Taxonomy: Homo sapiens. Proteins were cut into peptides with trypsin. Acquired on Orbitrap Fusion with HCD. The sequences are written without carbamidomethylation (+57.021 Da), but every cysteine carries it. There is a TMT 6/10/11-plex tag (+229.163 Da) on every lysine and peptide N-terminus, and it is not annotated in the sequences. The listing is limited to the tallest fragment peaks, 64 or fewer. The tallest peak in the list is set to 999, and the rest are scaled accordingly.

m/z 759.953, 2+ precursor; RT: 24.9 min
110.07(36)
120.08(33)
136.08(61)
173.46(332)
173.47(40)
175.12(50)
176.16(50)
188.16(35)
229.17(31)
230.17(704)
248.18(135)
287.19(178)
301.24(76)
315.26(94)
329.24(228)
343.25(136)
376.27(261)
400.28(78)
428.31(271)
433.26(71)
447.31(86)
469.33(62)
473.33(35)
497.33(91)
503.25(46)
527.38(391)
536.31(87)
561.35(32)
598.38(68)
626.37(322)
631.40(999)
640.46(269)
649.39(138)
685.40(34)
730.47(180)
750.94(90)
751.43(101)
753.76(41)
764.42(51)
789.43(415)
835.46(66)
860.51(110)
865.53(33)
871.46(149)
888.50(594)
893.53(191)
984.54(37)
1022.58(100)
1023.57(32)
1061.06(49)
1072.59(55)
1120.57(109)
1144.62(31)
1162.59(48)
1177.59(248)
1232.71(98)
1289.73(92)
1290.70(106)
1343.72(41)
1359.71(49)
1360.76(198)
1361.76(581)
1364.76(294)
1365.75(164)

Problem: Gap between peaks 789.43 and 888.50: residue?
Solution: The gap comes to 99.07. The residue that fits is valine (V), residue mass 99.07.

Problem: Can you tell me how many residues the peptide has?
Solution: 10 residues long.

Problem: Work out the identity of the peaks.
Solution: y1+ +K at 376.27, y2+ +A at 447.31, y4+ +PS at 631.40, y5+ +V at 730.47, y6+ +Y at 893.53, y7+ +E at 1022.58, y9+ +PL at 1232.71, b1+ +G at 287.19, b3+ +PL at 497.33, b4+ +E at 626.37, b5+ +Y at 789.43, b6+ +V at 888.50, b8+ +PS at 1072.59, a3+ at 469.33, a4+ at 598.38, a6+ at 860.51, parent-H2O++ at 750.94, parent-NH3++ at 751.43, internal PLEY at 503.25, imm Y at 136.08, tag ion at 230.17

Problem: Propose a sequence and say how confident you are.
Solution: GPLEYVPSAK
Match confidence: confident, 99%
Probably mixed in: LGPGMADICK, 2+, precursor 760.42. Ions: b2+ at 400.28, y2+ at 536.31, y3+ at 649.39, b5+ at 685.40, y4+ at 764.42, y5+ at 835.46, b7+ at 871.46, b8+ at 984.54, y8+ at 1120.57, y9+ at 1177.59